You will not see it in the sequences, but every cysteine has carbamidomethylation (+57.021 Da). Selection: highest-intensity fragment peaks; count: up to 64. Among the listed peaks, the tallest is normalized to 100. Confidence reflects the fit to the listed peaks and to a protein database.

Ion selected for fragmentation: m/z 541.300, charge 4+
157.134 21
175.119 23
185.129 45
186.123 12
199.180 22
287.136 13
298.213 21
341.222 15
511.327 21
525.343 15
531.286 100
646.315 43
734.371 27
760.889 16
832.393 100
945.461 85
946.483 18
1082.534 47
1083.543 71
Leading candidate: LALLNVATQGVHLWDLQDR [0.99]
Modifications: none
Chemical formula: C97H156N28O28
Calculated monoisotopic mass: 2161.1644 Da
Cleavages seen: 9 of 18
Source protein: WD repeat-containing protein 26 (WDR26, Q9H7D7)
Taxon: Homo sapiens
Peak identities:
157.134 21 a2
175.119 23 y1
185.129 45 b2
186.123 12 none
199.180 22 none
287.136 13 internal TQG
298.213 21 b3
341.222 15 none
511.327 21 none
525.343 15 b5
531.286 100 y4
646.315 43 y5
734.371 27 y12²⁺
760.889 16 y13-H2O²⁺
832.393 100 y6
945.461 85 none
946.483 18 none
1082.534 47 y8
1083.543 71 none

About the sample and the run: The biological source of the sample is Homo sapiens. Sample conditions: strain: HEK293T; material: cells; treatment: paclitaxel (mitotic arrest); time: mitosis; medium: DMEM with 10% fetal bovine serum; extract: anti-FLAG immunoprecipitation, in-gel digest. Proteins were proteolysed with trypsin. The mass spectrometer used was Q Exactive HF, with HCD as the fragmentation method.